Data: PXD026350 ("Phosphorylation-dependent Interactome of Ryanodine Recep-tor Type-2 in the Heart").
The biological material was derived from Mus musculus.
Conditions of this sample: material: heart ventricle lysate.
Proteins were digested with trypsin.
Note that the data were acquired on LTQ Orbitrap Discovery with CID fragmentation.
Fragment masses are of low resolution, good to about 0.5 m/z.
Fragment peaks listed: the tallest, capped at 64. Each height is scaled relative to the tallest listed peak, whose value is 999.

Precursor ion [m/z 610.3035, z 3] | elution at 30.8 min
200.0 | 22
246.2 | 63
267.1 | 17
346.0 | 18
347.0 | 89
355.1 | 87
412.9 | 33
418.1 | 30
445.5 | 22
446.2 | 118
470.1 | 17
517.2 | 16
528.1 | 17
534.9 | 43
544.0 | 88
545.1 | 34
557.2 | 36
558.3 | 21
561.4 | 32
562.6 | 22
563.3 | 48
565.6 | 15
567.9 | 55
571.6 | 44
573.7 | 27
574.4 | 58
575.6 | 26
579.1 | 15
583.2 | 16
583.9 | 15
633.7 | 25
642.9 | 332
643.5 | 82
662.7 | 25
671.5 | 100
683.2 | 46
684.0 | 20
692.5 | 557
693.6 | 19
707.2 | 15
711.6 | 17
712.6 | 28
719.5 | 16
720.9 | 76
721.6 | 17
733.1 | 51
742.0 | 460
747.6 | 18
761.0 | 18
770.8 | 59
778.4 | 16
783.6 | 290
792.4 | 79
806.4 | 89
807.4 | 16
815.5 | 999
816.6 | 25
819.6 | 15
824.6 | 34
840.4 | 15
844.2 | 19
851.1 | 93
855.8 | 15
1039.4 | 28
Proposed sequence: [Carbamidomethyl]-AAM[Oxidation]VVSEEDHLKAEAR - likely, 80%; another sequence or form - long shot, 20%
Measured neutral mass: 1827.889 Da
Assignments: 246.2 is y2; 574.4 is y5; 824.6 is y7; 412.9 is y7^2+; 534.9 is y9^2+; 642.9 is y11^2+; 742.0 is y13^2+; 815.5 is y14^2+; 544.0 is y14^3+; 851.1 is y15^2+; 200.0 is b2; 347.0 is b3; 792.4 is b14^2+; 783.6 is b14-H2O^2+; 446.2 is y4 or b4; 692.5 is y12^2+ or b12^2+; 806.4 is y7-H2O or y14-H2O^2+; 575.6 is y5 iso1